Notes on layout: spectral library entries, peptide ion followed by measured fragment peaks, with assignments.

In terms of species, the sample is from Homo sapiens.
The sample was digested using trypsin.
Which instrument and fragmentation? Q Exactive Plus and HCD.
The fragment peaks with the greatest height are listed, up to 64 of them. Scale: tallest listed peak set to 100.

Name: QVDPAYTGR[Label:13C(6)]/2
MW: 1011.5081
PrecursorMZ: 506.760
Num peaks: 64
115.050 11
116.070 21
129.103 20
133.127 18
134.112 9
136.076 14 Y immonium
137.117 9
141.066 9
141.103 16
143.082 17
145.061 9
151.138 24
161.092 42
171.113 9
175.119 32
182.128 25
183.113 39
186.087 11
189.087 24
190.054 9
200.139 34 a_2
201.070 25
209.057 10
210.123 8 b_2-H2O
211.108 11 b_2-NH3
216.098 8
227.067 16
228.134 9 b_2
262.169 13
266.162 8
279.198 12
288.204 19
301.059 8
325.151 18 b_3-H2O
335.224 8
335.685 25 y_6²⁺
337.224 12
339.208 16 y_3
353.199 9
365.732 13
387.273 25
415.128 23
419.996 9
420.990 9
441.247 16
450.252 49
460.751 15
469.755 30
478.761 29
488.320 94
497.757 24 p-H2O²⁺
498.265 28
502.269 24 y_4
525.265 7
573.308 21 y_5
596.305 20
670.362 100 y_6
681.375 11
730.460 12
785.391 37 y_7
787.484 16
824.356 33
899.493 19
911.393 21
P(correct): 99%